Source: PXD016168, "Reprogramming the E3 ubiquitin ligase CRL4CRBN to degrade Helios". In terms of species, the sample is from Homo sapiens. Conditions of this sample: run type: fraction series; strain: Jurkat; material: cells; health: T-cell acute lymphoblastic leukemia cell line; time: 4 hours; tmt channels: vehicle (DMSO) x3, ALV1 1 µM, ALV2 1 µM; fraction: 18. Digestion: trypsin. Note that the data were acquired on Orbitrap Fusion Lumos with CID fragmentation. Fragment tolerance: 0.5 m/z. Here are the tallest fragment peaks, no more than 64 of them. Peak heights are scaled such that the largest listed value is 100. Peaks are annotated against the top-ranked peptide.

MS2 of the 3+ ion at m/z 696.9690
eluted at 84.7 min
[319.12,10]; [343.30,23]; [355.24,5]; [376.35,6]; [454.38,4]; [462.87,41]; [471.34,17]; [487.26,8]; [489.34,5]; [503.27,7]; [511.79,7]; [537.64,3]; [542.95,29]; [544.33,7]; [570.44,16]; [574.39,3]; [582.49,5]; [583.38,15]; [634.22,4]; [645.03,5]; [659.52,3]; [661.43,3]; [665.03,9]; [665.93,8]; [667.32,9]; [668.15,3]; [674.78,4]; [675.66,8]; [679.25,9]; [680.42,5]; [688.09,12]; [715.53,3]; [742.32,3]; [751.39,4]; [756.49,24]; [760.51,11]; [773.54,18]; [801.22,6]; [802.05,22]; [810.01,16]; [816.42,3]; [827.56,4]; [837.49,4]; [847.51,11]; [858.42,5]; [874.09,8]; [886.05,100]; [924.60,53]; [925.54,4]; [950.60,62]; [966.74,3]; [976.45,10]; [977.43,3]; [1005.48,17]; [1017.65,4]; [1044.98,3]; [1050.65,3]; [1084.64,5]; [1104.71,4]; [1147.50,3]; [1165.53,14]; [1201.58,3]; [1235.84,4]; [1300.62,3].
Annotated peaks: {"y(3)": 343.30, "y(4)": 471.34, "y(5)": 570.44, "y(7)": 756.49, "y(8)": 827.56, "y(9)": 924.60, "y(9)^2+": 462.87, "y(10)": 1084.64, "y(10)^2+": 542.95, "y(12)^2+": 645.03, "y(14)^2+": 773.54, "y(15)^2+": 802.05, "y(16)^2+": 837.49, "y(17)^2+": 886.05, "y(18)^2+": 950.60, "b(2)": 319.12, "b(4)": 487.26, "b(5)": 544.33, "b(8)": 858.42, "b(9)": 1005.48, "b(9)^2+": 503.27, "b(10)": 1165.53, "b(10)^2+": 583.38, "b(12)^2+": 667.32, "b(14)^2+": 760.51, "b(15)^2+": 810.01, "b(16)^2+": 874.09, "b(10)-H2O": 1147.50, "b(10)-H2O^2+": 574.39, "b(14)-H2O^2+": 751.39, "y(9) iso1": 925.54}
What it could be:
1. (ac)-M(ox)EPAGPC(cam)GFC(cam)PAGEVQPAR (prob. 99%)
Modifications: acetylation on the N-terminus, oxidation on M1, carbamidomethylation on C7 and carbamidomethylation on C10; Monoisotopic mass: 2087.8863 Da; Error: -0.5 ppm; Explained intensity: 77%; Bonds covered: 14 of 18; Protein: Zinc finger HIT domain-containing protein 2 (ZNHIT2, Q9UHR6); Organism: Homo sapiens; Stretches of unproven order: P6-C7, G13-E14, P17-R19